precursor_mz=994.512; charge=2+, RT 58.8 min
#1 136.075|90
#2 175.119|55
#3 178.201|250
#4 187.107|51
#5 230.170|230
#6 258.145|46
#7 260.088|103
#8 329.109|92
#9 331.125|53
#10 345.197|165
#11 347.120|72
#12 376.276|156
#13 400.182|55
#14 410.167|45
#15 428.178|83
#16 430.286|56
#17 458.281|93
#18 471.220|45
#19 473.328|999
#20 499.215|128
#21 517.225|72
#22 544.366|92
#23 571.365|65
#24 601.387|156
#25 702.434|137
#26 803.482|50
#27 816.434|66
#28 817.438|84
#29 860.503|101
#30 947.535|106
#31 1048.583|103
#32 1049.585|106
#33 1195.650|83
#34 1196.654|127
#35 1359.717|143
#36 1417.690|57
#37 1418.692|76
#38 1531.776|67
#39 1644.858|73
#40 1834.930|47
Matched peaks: 136.075 -> imm Y | 187.107 -> SV internal | 230.170 -> whole tag | 258.145 -> SVA internal | 260.088 -> b3 | 329.109 -> b4-18 | 347.120 -> b4 | 376.276 -> y1 | 428.178 -> b5-18 | 473.328 -> y2 | 499.215 -> b6-18 | 517.225 -> b6 | 544.366 -> y3 | 601.387 -> y4 | 702.434 -> y5 | 803.482 -> y6 | 860.503 -> y7 | 947.535 -> y8 | 1048.583 -> y9 | 1049.585 -> y9 iso1 | 1195.650 -> y10
ID: SGDSVAIYFTSGTTGAPK(tmt)
Probability: 99%
Modified residues: a TMT 6/10/11-plex tag on K18 | Formula: C85[13C]4H139N20[15N]O30 | Matched intensity: 65% | Bond coverage: 13 of 17 | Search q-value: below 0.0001 | Organism: Mus musculus | Residues the ladder does not order: S1-D3, V5-A6, I7-Y8

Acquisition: Sample organism: Mus musculus. Digestion enzyme: trypsin. Data were collected with HCD fragmentation on Orbitrap Fusion Lumos.